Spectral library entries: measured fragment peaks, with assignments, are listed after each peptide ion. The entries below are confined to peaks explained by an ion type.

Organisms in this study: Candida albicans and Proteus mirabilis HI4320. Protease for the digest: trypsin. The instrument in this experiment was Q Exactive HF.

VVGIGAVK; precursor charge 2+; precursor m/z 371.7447
* 129.103 : 690 (y1-H2O)
* 130.087 : 213 (y1-NH3)
* 147.113 : 378 (y1)
* 171.149 : 999 (a2)
* 199.145 : 116 (b2)
* 228.135 : 497 (internal GIG)
* 228.171 : 42 (a3)
* 242.149 : 36 (internal IGA)
* 246.181 : 403 (y2)
* 256.166 : 34 (b3)
* 299.172 : 392 (internal GIGA)
* 317.219 : 74 (y3)
* 327.202 : 60 (internal VGIG)
* 374.240 : 293 (y4)
* 487.322 : 66 (y5)
* 544.346 : 581 (y6)
* 643.413 : 154 (y7)
Match confidence: 0.99